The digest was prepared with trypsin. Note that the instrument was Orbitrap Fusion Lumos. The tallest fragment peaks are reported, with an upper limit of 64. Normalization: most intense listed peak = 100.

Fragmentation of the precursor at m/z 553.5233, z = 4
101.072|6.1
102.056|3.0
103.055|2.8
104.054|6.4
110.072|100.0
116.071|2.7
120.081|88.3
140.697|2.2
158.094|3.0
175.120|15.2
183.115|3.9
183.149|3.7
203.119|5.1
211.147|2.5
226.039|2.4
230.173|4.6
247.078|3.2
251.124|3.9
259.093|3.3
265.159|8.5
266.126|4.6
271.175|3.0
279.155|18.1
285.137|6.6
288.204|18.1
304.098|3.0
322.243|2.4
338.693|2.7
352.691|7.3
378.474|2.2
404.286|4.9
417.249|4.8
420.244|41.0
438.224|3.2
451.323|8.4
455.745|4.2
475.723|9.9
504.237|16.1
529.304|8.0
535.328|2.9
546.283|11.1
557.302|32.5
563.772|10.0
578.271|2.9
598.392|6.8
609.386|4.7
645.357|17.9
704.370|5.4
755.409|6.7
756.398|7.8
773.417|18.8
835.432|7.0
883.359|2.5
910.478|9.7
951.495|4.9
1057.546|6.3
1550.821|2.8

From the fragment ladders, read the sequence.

Precursor m/z 553.5233, charge 4+, neutral mass 2210.064 Da.

y-ion ladder, read starting at the C-terminus, from H2O plus a proton (19.018):
y1 175.120: +156.102 = R
y2 288.204: +113.084 = L/I
y3 417.249: +129.045 = E
y4 546.283: +129.034 = E
y5 645.357: +99.074 = V
y6 773.417: +128.060 = Q
y7 910.478: +137.061 = H
y8 1057.546: +147.068 = F
Spacing between the final y ion and MH+: 1153.53 = an unread stretch

In the b series, reading runs from the N-terminus and begins at a proton (1.007):
b1 420.244: +419.237 = D with the terminal +304.21
b2 557.302: +137.058 = H
b3 704.370: +147.068 = F

Across the two ladders, b 704.370 to the complement of y 1057.546: 450.16 = an unread stretch

The steps fix (tmtpro)-DHF[gap 450.16]FHQVEELR, where a mass stands for residues that they leave open. Any L could be I.

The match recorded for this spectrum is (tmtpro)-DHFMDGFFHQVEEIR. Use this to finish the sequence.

MDGF weighs 450.157, for the gap of 450.16.
Whole peptide: calculated 2210.054 Da, measured 2210.064.

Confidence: 99%
Identified fragments:
Q immonium: 101.07
E immonium: 102.06
M immonium: 104.05
H immonium: 110.07
F immonium: 120.08
y1-NH3: 158.09
y1: 175.12
EE internal: 259.09
HQ internal: 266.13
y2-NH3: 271.18
b2 2+: 279.16
HF internal: 285.14
y2: 288.20
MDG internal: 304.10
b3 2+: 352.69
y3: 417.25
b1: 420.24
y7 2+: 455.75
b5 2+: 475.72
b6 2+: 504.24
a2: 529.30
y4: 546.28
b2: 557.30
y5: 645.36
b3: 704.37
y6-H2O: 755.41
y6-NH3: 756.40
y6: 773.42
y7: 910.48
y8: 1057.55